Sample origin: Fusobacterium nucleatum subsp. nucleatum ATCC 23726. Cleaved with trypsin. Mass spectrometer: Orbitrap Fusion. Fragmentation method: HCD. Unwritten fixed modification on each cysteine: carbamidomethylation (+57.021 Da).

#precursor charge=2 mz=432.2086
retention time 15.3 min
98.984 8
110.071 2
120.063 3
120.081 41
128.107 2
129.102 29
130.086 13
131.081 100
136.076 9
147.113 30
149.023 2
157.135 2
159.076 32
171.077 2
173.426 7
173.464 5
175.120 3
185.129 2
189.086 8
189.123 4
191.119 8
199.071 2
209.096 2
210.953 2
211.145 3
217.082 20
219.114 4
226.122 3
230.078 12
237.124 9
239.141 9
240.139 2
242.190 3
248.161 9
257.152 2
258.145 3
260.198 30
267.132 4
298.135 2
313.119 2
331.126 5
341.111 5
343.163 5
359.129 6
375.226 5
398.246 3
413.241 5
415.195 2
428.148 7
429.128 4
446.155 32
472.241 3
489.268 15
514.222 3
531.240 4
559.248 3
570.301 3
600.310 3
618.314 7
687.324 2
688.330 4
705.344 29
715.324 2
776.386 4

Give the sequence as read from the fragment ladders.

The precursor at m/z 432.2086 with charge 2+ has a neutral mass of 862.403 Da.

y ladder (C-terminus first), start = water + proton (19.018):
y1 147.113: +128.095 = K
y2 260.198: +113.085 = L/I
y3 375.226: +115.028 = D
y4 489.268: +114.042 = N
y5 618.314: +129.046 = E
y6 705.344: +87.030 = S
y7 776.386: +71.042 = A
What remains between the final y ion and the whole peptide (MH+)? 87.02 = S

Match: SASENDIK, calculated mass 862.403 Da. The mass differences alone cannot distinguish L from I.

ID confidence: confident, 99%
Fragment ions: 147.113 y1; 260.198 y2; 375.226 y3; 489.268 y4; 618.314 y5; 705.344 y6; 776.386 y7; 159.076 b2; 129.102 y1-H2O; 130.086 y1-NH3; 472.241 y4-NH3; 600.310 y5-H2O; 687.324 y6-H2O; 131.081 a2; 189.086 internal SE-CO; 199.071 internal SE-H2O; 217.082 internal SE; 230.078 internal ND; 331.126 internal SEN; 343.163 internal NDI; 446.155 internal SEND